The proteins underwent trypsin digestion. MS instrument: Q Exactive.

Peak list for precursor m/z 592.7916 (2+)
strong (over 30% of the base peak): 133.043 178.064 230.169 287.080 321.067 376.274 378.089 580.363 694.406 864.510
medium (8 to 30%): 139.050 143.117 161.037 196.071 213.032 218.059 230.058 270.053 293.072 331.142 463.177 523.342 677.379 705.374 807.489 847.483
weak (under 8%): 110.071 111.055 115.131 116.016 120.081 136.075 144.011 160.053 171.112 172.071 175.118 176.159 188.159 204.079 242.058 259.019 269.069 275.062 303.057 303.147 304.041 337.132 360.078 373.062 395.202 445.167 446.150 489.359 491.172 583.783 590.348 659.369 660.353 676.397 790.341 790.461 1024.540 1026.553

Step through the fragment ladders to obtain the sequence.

With a charge of 2+, the precursor at m/z 592.7916 amounts to 1183.569 Da as a neutral molecule.

y series (read from the C-terminus; start 19.018, water plus a proton):
y1 376.274: +357.256 = K(+229.16)
y2 523.342: +147.068 = F
y3 580.363: +57.021 = G
y4 694.406: +114.043 = N
y5 807.489: +113.083 = L/I
y6 864.510: +57.021 = G
y7 1024.540: +160.030 = C(+57.02)
Subtract the last y ion from the whole peptide (MH+): 160.04 = C(+57.02)

In the b series, reading runs from the N-terminus and begins at a proton (1.007):
b2 321.067: +320.060 = perhaps C(+57.02) + C(+57.02)
b3 378.089: +57.022 = G
b4 491.172: +113.083 = L/I

So the match is C[+57.0215]C[+57.0215]GINGFK[+229.1629], and its mass works out to 1183.568 Da. The steps do not tell L from I, so the letters chosen there are not shown by the ladders.

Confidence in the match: almost certain
Labelled peaks: imm(F) at 120.081, a1 at 133.043, GI-CO internal at 143.117, GI internal at 171.112, NG internal at 172.071, C[+57.0215]G internal at 218.059, whole tag at 230.169, a2 at 293.072, b2-H2O at 303.057, b2 at 321.067, C[+57.0215]GI internal at 331.142, b3-H2O at 360.078, y1 at 376.274, b3 at 378.089, a4 at 463.177, b4 at 491.172, y2 at 523.342, y3 at 580.363, precursor-H2O²⁺ at 583.783, y4-H2O at 676.397, y4-NH3 at 677.379, y4 at 694.406, y5-NH3 at 790.461, y5 at 807.489, y6-NH3 at 847.483, y6 at 864.510, y7 at 1024.540